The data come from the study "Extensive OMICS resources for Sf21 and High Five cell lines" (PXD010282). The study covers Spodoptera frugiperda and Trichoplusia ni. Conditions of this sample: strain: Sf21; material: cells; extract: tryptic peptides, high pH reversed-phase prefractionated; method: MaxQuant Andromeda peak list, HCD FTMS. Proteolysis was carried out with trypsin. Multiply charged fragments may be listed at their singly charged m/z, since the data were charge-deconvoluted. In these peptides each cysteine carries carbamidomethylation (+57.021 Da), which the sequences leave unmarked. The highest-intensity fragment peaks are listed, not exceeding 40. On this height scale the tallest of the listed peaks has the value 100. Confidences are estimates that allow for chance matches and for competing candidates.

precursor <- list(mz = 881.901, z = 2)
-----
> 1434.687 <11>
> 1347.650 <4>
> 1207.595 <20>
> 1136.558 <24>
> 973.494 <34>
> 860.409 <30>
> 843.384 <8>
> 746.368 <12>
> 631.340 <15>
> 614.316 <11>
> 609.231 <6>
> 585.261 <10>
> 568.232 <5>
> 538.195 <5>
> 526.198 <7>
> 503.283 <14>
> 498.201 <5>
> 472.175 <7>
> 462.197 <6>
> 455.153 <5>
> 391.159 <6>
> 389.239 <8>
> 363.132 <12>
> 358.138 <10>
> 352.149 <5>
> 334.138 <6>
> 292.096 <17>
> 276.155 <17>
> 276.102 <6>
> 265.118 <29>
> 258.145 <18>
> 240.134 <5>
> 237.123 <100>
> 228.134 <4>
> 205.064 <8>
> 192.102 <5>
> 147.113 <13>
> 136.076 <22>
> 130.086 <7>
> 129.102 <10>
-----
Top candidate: TYSGM(+15.99)AYLNDQNIEK
Match probability: 99%
Matched intensity: 91%; Bond coverage: 12 of 14; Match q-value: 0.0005; Precursor neutral mass: 1761.787 Da; Order not fixed by the main ion series: T1-Y2, G4-M5
Labelled peaks:
| m/z | ion |
|---|---|
| 129.102 | y1-H2O |
| 130.086 | y1-NH3 |
| 136.076 | immonium Y |
| 147.113 | y1 |
| 205.064 | int GM(+15.99) |
| 228.134 | int LN |
| 237.123 | a2 |
| 258.145 | y2-H2O |
| 265.118 | b2 |
| 276.102 | int GM(+15.99)A |
| 276.155 | y2 |
| 292.096 | int SGM(+15.99) |
| 334.138 | b3-H2O |
| 352.149 | b3 |
| 358.138 | int NDQ |
| 363.132 | int SGM(+15.99)A |
| 389.239 | y3 |
| 391.159 | b4-H2O |
| 472.175 | int NDQN |
| 503.283 | y4 |
| 538.195 | b5-H2O |
| 609.231 | b6-H2O |
| 614.316 | y5-NH3 |
| 631.340 | y5 |
| 746.368 | y6 |
| 843.384 | y7-NH3 |
| 860.409 | y7 |
| 973.494 | y8 |
| 1136.558 | y9 |
| 1207.595 | y10 |
| 1347.650 | y12-CH4SO |
| 1434.687 | y13-CH4SO |